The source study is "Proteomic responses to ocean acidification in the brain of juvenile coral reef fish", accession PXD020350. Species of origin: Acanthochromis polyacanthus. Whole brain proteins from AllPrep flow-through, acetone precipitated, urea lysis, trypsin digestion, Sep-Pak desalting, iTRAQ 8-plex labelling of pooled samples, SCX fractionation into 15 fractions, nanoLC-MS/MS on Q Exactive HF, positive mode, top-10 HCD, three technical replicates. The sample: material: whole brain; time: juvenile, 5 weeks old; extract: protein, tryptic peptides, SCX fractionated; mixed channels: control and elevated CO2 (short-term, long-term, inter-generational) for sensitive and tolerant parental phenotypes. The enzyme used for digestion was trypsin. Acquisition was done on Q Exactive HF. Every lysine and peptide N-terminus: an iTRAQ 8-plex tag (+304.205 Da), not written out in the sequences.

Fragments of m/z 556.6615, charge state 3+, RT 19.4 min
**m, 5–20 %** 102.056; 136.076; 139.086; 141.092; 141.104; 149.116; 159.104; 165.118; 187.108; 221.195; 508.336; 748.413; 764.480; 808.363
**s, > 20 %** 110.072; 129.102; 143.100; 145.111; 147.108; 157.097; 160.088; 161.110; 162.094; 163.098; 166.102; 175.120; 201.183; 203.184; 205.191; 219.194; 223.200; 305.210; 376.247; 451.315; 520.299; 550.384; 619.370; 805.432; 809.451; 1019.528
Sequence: ASGVEGVDVVK
Confidence in the match: 0.99
Not ruled out: none
Elemental formula: C59[13C]14H126N18[15N]2O23
Calculated mass: 1666.9715 Da
Mass error: -5.3 ppm
Intensity explained: 34%
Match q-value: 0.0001
Protein: hexokinase (A0A3Q1FQF1)
Measured neutral mass: 1666.963 Da
Order taken from the database: S2-G3
Explained peaks: 451.315 y1, 550.384 y2, 764.480 y4, 376.247 b1, 520.299 b3, 619.370 b4, 748.413 b5, 805.432 b6, 1019.528 b8, 102.056 imm. E, 305.210 cleaved tag